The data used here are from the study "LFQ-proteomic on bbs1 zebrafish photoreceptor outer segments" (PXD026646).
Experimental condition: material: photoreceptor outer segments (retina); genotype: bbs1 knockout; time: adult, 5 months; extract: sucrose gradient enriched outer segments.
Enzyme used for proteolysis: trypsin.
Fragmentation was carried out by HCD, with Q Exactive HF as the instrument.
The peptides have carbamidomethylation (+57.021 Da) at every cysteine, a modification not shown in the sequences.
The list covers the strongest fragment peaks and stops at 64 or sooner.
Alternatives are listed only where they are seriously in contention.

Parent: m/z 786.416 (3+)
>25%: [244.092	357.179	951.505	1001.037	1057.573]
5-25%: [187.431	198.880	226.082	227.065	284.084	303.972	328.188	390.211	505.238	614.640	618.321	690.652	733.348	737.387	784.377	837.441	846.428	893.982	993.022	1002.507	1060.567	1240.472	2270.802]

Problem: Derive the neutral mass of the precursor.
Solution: In daltons, 2356.226, from (m/z − 1.00728) × 3.

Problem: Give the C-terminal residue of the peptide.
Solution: Arginine (R)

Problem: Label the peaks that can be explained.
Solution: 390.211: y3, 505.238: y4, 618.321: y5, 733.348: y6, 846.428: y7, 1060.567: y9, 737.387: y13^2+, 837.441: y15^2+, 893.982: y16^2+, 951.505: y17^2+, 1001.037: y18^2+, 1057.573: y19^2+, 244.092: b2, 357.179: b3, 226.082: b2-H2O, 227.065: b2-NH3, 328.188: IVD internal

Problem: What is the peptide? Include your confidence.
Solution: DQIVDLTVGNNKTLLDIDNTR (prob. 99%)

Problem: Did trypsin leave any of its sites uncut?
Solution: The missed-cleavage count is 1, with no cut after K12.

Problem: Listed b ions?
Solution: b2 and b3.